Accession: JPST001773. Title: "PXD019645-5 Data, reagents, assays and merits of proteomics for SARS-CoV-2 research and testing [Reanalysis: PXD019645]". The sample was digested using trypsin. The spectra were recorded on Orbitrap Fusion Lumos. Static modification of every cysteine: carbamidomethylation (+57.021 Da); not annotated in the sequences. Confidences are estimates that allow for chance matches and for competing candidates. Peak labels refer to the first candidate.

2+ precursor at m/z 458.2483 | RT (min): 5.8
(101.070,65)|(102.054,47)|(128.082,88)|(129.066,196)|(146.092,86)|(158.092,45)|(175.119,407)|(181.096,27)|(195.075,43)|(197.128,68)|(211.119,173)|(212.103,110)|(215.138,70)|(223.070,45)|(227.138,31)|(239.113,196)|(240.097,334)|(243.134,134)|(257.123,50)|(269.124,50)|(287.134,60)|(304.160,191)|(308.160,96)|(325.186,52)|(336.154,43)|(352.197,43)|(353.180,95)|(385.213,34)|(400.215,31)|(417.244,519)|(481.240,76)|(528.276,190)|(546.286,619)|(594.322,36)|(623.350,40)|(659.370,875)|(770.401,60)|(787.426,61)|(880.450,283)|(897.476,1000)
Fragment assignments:
175.119  y1
304.160  y2
417.244  y3
546.286  y4
659.370  y5
787.426  y6
257.123  b2
158.092  y1-NH3
287.134  y2-NH3
400.215  y3-NH3
528.276  y4-H2O
770.401  y6-NH3
385.213  y6-H2O 2+
239.113  b2-H2O
240.097  b2-NH3
352.197  b3-H2O
353.180  b3-NH3
481.240  b4-H2O
594.322  b5-H2O
101.070  a1
215.138  int(LE-CO)
243.134  int(LE)
102.054  immonium E
Suggested sequence: QQLELER
Probability: 75%
Next best: QQLEIER (confidence 10%); QQIEIER (confidence 10%)
Measured neutral mass: 914.482 Da